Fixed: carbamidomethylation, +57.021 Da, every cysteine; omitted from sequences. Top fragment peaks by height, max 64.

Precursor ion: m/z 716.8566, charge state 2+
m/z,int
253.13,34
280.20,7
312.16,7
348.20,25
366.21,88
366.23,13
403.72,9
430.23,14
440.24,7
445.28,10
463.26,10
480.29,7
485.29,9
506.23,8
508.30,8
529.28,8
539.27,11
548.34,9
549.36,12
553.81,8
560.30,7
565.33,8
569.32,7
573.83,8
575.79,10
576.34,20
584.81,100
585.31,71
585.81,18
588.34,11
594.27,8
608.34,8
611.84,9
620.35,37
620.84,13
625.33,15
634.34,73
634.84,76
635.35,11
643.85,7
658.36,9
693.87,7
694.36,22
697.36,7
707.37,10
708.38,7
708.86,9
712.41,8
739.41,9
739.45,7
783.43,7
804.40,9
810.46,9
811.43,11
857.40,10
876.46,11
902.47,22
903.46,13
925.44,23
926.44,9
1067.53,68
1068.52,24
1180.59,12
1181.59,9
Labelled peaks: 508.30 (y4) | 694.36 (y6) | 857.40 (y7) | 1067.53 (y9) | 1180.59 (y10) | 253.13 (b2) | 366.21 (b3) | 463.26 (b4) | 576.34 (b5) | 739.41 (b6) | 810.46 (b7) | 925.44 (b8) | 584.81 (b10^2+) | 634.34 (b11^2+) | 348.20 (b3-H2O) | 445.28 (b4-H2O) | 548.34 (a5) | 926.44 (b8 isotope) | 1068.52 (y9 isotope) | 1181.59 (y10 isotope)
Possible sequences:
1. HDIPIYADKDVF [0.99]
PTMs: none | Molecular formula: C67H97N15O20 | Calculated mass: 1431.7034 Da | Precursor mass error: -3.3 ppm | Explained intensity: 49% | Cleavages seen: 9 of 11 | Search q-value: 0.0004 | Protein: Inorganic pyrophosphatase (PPA1, Q15181) | Position in protein: 33-44 | Organism: Homo sapiens | Precursor neutral mass: 1431.699 Da

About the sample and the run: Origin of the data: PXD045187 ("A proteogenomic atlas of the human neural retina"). Biological source: Homo sapiens. Proteogenomic atlas of the healthy human neural retina, combining long-read RNA sequencing, whole-genome sequencing and shotgun proteomics to find novel transcript and protein isoforms. Neural retina from three donors without visual impairment was digested with several proteases to maximise coverage and searched against a custom database of predicted novel open reading frames. Recorded for this sample: material: neural retina; clinical group: healthy (no visual impairment). Enzyme: chymotrypsin. The data come from timsTOF Pro 2. Fragment m/z values are accurate only to about 0.5.